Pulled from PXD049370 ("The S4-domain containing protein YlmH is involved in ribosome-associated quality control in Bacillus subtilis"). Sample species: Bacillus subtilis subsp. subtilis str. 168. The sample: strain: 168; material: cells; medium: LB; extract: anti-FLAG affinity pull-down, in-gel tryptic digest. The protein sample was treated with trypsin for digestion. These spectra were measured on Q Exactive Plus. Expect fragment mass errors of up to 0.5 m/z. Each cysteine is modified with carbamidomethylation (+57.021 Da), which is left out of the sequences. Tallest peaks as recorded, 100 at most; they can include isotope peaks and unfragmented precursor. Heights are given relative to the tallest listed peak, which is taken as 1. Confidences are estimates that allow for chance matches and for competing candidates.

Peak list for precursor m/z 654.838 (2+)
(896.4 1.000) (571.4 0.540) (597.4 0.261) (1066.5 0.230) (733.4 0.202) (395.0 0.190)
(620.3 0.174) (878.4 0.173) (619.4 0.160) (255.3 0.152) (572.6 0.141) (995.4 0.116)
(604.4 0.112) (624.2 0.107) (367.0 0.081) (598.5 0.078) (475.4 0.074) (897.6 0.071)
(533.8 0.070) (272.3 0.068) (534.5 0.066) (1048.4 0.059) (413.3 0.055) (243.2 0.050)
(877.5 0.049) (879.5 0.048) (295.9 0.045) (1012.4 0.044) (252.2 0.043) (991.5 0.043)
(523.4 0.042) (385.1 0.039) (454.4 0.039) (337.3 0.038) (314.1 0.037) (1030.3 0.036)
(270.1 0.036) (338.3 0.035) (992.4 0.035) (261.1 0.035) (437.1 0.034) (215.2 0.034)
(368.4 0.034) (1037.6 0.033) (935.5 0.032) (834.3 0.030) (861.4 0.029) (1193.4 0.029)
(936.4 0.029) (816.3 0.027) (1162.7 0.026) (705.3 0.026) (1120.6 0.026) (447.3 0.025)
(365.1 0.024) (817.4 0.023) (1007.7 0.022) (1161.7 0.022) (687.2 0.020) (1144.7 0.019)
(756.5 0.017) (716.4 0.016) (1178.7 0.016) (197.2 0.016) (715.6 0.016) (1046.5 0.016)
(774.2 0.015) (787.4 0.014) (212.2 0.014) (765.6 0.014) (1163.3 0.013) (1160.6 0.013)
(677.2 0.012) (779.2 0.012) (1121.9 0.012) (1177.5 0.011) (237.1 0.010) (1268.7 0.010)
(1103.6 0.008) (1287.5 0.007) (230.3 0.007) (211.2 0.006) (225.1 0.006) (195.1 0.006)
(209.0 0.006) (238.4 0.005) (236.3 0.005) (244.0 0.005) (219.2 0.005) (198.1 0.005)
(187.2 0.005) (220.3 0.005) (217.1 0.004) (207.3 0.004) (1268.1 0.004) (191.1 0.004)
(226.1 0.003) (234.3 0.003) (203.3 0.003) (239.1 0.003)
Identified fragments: 215.2 a2+, 261.1 y2+, 314.1 b3+, 367.0 y6++, 395.0 b4-H2O+, 413.3 b4+, 475.4 y4+, 533.8 y9++, 604.4 y5+, 705.3 b6+, 733.4 y6+, 816.3 b7-H2O+, 834.3 b7+, 878.4 y7-H2O+, 896.4 y7+, 897.6 y7+ isotope, 935.5 b8+, 995.4 y8+, 1066.5 y9+, 1161.7 y10-H2O+
Possible identities: {"EIAVYEETLNK": "very high"}
Mods: none
Chemical formula: C58H93N13O21
Calculated monoisotopic mass: 1307.6609 Da
Intensity explained: 45%
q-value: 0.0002
Organism: Bacillus subtilis
Measured neutral mass: 1307.661 Da
Residues whose order the peaks leave open: E1-I2, N10-K11